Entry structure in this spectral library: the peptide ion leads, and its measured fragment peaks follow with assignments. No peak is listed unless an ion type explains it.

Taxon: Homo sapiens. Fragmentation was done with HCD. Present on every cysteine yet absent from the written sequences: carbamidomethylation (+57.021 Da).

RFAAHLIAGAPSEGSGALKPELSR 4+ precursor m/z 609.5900
110.073 571 imm(H)
120.082 390 imm(F)
129.067 46 internal AG
173.130 253 internal LS-CO
175.121 196 y_1
185.094 59 internal PS
201.125 133 internal LS
242.152 169 internal IAG
292.161 933 b_5++
348.703 863 b_6++
405.245 176 b_7++
440.765 143 b_8++
446.254 323 b_4
469.275 179 b_9++
504.795 138 b_10++
557.819 131 y_11++
583.314 930 b_5
601.336 936 y_5
622.341 120 y_12++
665.856 112 y_13++
666.359 117 y_13++ iso1
668.404 50 a_6
696.401 243 b_6
705.378 52 y_14-H2O++
714.384 999 y_14++
729.431 338 y_6
749.902 186 y_15++
778.414 207 y_16++
813.934 326 y_17++
842.516 210 y_7
870.478 83 y_18++
913.554 91 y_8
970.576 60 y_9
980.586 108 a_10
1008.583 131 b_10
1057.607 105 y_10
1114.632 247 y_11
1330.703 57 y_13
1427.760 47 y_14
Confidence in the match: 99%